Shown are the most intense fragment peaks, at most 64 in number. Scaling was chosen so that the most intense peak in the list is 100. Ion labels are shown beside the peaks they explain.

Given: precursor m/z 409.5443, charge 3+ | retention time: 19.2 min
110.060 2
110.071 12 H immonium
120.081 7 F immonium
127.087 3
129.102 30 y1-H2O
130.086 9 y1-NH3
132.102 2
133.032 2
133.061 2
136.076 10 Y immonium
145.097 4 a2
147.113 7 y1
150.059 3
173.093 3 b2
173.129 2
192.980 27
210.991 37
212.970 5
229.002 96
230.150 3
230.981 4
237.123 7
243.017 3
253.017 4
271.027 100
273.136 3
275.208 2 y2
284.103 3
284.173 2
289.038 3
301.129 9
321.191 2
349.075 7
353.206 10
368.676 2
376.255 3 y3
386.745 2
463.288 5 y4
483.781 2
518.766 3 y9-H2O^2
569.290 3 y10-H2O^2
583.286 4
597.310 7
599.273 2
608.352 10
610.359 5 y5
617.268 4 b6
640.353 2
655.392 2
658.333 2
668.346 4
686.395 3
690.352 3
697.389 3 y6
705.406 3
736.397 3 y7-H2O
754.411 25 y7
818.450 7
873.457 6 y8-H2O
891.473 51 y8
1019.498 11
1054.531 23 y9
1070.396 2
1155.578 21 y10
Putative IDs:
1. ATYHGSFSTKK 0.99
Modifications: none; Elemental formula: C55H83N15O17; Explained intensity: 37%; Backbone bonds with an ion: 10 of 10; Species: Homo sapiens; Neutral mass: 1225.611 Da; Order not shown by the fragments: none

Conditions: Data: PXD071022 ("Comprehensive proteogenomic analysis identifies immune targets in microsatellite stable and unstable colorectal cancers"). Origin (species): Homo sapiens. Was there a digestion step? No, the peptides were measured without protease treatment. The instrument in this experiment was Orbitrap Ascend.